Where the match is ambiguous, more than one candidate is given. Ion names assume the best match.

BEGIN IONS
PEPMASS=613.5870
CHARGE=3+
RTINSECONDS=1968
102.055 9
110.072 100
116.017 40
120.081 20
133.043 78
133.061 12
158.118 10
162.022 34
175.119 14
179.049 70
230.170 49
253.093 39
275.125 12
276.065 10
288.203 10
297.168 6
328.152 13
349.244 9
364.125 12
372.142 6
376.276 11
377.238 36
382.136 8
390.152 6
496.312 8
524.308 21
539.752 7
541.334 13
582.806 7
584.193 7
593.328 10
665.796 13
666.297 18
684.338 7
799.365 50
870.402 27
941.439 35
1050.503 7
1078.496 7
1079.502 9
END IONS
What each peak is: 179.049 (y1) | 377.238 (b1) | 524.308 (b2) | 684.338 (b3) | 799.365 (b4) | 870.402 (b5) | 941.439 (b6) | 1078.496 (b7) | 539.752 (b7(2+)) | 665.796 (b9(2+)) | 276.065 (y2-NH3) | 349.244 (a1) | 496.312 (a2) | 1050.503 (a7) | 253.093 (HD internal) | 275.125 (HH internal) | 364.125 (HDE-H2O internal) | 382.136 (HDE internal) | 390.152 (HHD internal) | 102.055 (Imm-E) | 110.072 (Imm-H) | 120.081 (Imm-F) | 133.043 (Imm-C(cam)) | 230.170 (intact tag) | 666.297 (b9(2+) 13C) | 1079.502 (b7 13C)
Possible sequences:
#1 (tmt)-FFC(cam)DAAHHDESNC(cam) (very high, 99%)
Mods: a TMT 6/10/11-plex tag on the N-terminus, carbamidomethylation on C3 and carbamidomethylation on C13
Molecular formula: C74[13C]4H108N21[15N]O26S2
Theoretical neutral mass: 1837.7351 Da
From protein: Formin-like protein 3 (Fmnl3, Q6ZPF4)
Position in protein: 1016-1028
Organism: Mus musculus
Measured neutral mass: 1837.739 Da
Residues whose order the peaks leave open: H8-D9, E10-N12

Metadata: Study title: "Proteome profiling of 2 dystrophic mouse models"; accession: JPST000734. Biological source: Mus musculus. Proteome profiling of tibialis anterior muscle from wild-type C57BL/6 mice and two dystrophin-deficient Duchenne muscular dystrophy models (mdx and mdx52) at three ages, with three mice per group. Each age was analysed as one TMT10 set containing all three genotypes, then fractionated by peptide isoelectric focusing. Experimental condition: strain: C57BL/6 background; material: tibialis anterior muscle; health: mixed: healthy and Duchenne muscular dystrophy models; time: 16 weeks of age; multiplexed genotypes: wild type, mdx, mdx52 (3 mice each); fraction: IEF fraction 36. The protein sample was treated with trypsin for digestion. Recorded with HCD fragmentation (instrument: Q Exactive).